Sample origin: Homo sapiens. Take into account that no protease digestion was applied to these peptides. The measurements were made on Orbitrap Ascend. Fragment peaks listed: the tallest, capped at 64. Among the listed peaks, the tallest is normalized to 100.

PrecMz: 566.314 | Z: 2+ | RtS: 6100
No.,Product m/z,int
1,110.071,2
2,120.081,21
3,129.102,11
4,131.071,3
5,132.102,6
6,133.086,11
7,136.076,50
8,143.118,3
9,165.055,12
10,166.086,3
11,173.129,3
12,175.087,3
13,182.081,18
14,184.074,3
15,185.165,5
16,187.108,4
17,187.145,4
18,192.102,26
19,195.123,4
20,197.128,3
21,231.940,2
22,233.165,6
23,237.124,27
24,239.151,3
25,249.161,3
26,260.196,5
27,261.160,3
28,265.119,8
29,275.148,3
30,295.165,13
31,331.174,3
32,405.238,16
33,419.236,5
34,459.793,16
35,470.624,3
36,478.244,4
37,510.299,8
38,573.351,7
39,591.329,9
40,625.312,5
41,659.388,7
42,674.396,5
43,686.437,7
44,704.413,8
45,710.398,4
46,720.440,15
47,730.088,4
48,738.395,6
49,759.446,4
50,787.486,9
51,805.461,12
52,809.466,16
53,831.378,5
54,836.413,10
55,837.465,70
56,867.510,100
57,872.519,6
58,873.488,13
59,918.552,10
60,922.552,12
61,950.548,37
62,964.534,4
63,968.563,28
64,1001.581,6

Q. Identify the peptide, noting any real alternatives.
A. YTFGRIVIY - confident, 99%

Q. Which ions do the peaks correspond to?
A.
* 182.08 = y(1)
* 295.17 = y(2)
* 720.44 = y(6)
* 867.51 = y(7)
* 968.56 = y(8)
* 265.12 = b(2)
* 625.31 = b(5)
* 738.40 = b(6)
* 837.47 = b(7)
* 419.24 = b(7)++
* 950.55 = b(8)
* 237.12 = a(2)
* 710.40 = a(6)
* 809.47 = a(7)
* 922.55 = a(8)
* 120.08 = immonium F
* 136.08 = immonium Y

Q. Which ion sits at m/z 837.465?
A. That peak, m/z 837.465, is b(7): the first 7 residues (YTFGRIV), charge 1+.

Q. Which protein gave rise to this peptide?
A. Tuftelin-interacting protein 11 (TFIP11, Q9UBB9), residues 802 to 810.

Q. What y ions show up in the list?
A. y1, y2, y6, y7 and y8.

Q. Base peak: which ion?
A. Peak at m/z 867.510, assigned y(7): the last 7 residues (FGRIVIY), charge 1+.